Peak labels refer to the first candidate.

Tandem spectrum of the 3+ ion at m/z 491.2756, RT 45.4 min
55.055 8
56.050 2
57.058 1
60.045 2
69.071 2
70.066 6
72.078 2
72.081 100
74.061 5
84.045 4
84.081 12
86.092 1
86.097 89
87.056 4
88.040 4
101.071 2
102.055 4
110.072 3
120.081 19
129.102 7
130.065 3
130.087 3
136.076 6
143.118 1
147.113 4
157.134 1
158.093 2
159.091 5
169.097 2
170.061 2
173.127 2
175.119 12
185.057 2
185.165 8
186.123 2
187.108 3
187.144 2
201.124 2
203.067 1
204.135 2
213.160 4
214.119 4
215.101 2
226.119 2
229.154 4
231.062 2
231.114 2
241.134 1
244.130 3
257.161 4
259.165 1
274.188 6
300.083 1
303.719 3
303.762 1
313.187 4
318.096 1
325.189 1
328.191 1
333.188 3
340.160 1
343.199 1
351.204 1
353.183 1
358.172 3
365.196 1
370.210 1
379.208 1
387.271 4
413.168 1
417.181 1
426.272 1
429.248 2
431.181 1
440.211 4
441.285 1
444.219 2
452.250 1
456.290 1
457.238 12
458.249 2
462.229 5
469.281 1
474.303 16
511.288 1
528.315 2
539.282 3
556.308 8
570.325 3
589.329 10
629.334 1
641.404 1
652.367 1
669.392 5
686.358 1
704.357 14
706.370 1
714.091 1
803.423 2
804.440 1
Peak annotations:
m/z 175.119: y1+
m/z 274.188: y2+
m/z 387.271: y3+
m/z 474.303: y4+
m/z 589.329: y5+
m/z 704.357: y6+
m/z 803.423: y7+
m/z 244.130: b2+
m/z 358.172: b3+
m/z 457.238: b4+
m/z 556.308: b5+
m/z 669.392: b6+
m/z 158.093: y1-NH3+
m/z 257.161: y2-NH3+
m/z 456.290: y4-H2O+
m/z 226.119: b2-H2O+
m/z 340.160: b3-H2O+
m/z 440.211: b4-NH3+
m/z 539.282: b5-NH3+
m/z 652.367: b6-NH3+
m/z 88.040: a1+
m/z 429.248: a4+
m/z 528.315: a5+
m/z 173.127: SL-CO internal
m/z 185.057: DS-H2O internal
m/z 185.165: VL-CO internal
m/z 186.123: NV-CO internal
m/z 187.108: VD-CO internal
m/z 201.124: SL internal
m/z 203.067: DS internal
m/z 213.160: VL internal
m/z 214.119: NV internal
m/z 215.101: VD internal
m/z 231.062: DD internal
m/z 313.187: NVV internal
m/z 426.272: NVVL internal
m/z 441.285: KNVV internal
m/z 60.045: immonium S
m/z 72.081: immonium V
m/z 84.081: immonium K-NH3
m/z 86.097: immonium L/I
m/z 87.056: immonium N
Best match: DKNVVLVDDSLVR
Confidence: 0.99
Close rivals: none
Mods: none
Molecular formula: C63H110N18O22
Precursor mass error: +0.5 ppm
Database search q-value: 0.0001
Protein match: Amidophosphoribosyltransferase (purF, A0ABN9YYV0)
Taxon: Fructobacillus tropaeoli
Precursor neutral mass: 1470.805 Da
Stretches of unproven order: D1-K2

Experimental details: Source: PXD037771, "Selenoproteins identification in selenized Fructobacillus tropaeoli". Material from Fructobacillus tropaeoli was analysed. The sample: strain: CRL 2034; material: cell-free extract; medium: MRSf; time: 24 h growth; extract: size-exclusion chromatography selenium peak fraction, trypsin digest. Digested with trypsin. The instrument in this experiment was Q Exactive HF; ions were fragmented by HCD.